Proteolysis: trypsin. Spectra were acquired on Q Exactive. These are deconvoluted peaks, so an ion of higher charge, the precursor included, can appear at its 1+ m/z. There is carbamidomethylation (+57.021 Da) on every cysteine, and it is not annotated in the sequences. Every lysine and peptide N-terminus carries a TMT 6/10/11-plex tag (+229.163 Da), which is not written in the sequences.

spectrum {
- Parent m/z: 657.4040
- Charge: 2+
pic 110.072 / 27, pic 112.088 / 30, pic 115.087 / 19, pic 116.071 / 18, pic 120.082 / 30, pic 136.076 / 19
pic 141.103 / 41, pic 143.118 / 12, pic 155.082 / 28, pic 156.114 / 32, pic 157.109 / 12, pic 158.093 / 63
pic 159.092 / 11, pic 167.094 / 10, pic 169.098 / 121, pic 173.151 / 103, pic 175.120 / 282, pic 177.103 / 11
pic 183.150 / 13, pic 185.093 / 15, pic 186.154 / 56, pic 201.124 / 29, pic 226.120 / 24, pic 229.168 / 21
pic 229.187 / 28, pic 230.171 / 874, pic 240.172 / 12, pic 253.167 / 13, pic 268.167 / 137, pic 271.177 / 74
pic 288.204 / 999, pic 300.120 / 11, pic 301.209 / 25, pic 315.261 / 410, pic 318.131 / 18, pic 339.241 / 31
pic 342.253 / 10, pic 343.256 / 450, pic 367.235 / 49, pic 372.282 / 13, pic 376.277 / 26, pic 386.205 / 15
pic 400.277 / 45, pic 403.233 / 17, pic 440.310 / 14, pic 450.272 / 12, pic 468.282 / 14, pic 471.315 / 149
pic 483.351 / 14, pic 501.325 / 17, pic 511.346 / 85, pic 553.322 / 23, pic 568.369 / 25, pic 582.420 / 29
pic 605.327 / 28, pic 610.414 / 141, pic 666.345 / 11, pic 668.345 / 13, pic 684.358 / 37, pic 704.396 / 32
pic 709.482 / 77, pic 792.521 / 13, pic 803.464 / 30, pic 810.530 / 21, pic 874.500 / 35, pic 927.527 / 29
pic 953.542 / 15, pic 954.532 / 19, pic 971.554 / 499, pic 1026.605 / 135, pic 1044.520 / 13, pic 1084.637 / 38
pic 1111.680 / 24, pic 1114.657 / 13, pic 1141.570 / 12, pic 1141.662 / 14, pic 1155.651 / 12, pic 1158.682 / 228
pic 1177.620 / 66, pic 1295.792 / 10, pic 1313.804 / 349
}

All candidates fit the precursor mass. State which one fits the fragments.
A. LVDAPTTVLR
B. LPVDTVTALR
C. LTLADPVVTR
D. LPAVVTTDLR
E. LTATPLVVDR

D, sequence LPAVVTTDLR. Matched b and y ions by option: 6 for A, 7 for B, 3 for C, 15 for D and 3 for E.

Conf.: very strong, 99%
Fragment matches: 112.088 = R-NH3 immonium, 141.103 = int. PA-CO, 157.109 = y_1-H2O, 158.093 = y_1-NH3, 169.098 = int. PA, 175.120 = y_1, 201.124 = int. VT, 230.171 = cleaved tag, 268.167 = int. PAV, 271.177 = y_2-NH3, 288.204 = y_2, 300.120 = int. TTD-H2O, 315.261 = a_1, 318.131 = int. TTD, 343.256 = b_1, 367.235 = int. PAVV, 386.205 = y_3-NH3, 403.233 = y_3, 440.310 = b_2, 468.282 = int. PAVVT, 483.351 = a_3, 511.346 = b_3, 582.420 = a_4, 605.327 = y_5, 610.414 = b_4, 704.396 = y_6, 709.482 = b_5, 792.521 = b_6-H2O, 803.464 = y_7, 810.530 = b_6, 874.500 = y_8, 953.542 = y_9-H2O, 954.532 = y_9-NH3, 971.554 = y_9, 1026.605 = b_8, 1313.804 = p